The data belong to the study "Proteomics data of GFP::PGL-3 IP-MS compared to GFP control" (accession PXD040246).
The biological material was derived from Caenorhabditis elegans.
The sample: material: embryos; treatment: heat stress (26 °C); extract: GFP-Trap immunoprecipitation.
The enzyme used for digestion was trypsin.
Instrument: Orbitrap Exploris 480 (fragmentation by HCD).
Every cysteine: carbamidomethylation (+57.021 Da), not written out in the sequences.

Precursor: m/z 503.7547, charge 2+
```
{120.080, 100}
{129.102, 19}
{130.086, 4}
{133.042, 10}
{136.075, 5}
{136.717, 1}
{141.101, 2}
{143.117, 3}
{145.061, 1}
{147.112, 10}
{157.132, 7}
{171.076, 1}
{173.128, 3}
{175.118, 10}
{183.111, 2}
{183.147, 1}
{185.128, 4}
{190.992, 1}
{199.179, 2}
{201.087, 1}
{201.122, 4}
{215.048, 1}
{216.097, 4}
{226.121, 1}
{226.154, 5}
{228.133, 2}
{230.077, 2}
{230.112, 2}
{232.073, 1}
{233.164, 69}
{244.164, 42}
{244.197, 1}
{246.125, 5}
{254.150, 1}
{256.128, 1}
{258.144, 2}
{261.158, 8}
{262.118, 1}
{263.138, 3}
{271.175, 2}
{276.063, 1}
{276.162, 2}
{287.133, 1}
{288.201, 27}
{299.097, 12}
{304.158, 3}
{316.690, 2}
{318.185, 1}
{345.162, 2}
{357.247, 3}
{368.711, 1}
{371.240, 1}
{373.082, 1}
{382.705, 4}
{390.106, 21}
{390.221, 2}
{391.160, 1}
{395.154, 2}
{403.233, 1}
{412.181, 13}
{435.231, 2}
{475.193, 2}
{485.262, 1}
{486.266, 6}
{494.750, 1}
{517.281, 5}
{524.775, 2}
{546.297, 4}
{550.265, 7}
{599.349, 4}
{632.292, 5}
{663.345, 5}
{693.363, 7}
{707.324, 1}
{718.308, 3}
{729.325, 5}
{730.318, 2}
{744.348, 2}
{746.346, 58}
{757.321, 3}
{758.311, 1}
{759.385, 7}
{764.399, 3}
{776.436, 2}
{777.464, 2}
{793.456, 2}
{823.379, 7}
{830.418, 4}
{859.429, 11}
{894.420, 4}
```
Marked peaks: {"imm F": 120.080, "a2": 233.164, "y6": 746.346, "y2": 244.164, "NDC internal": 390.106, "y1-H2O": 129.102, "y7": 859.429, "y1": 147.112, "imm C(cam)": 133.042, "b2": 261.158, "y4": 517.281, "y6-NH3": 729.325, "y2-H2O": 226.154, "y1-NH3": 130.086, "y3": 357.247, "ND internal": 230.077, "IN internal": 228.133, "prec-H2O(2+)": 494.750, "DC internal": 276.063}
Peptide call: FINDCIPK, probability 99%
Chemical formula: C45H71N11O13S
Precursor error: -0.5 ppm
Backbone bonds with an ion: 6 of 7
Residues the ladder does not order: N3-D4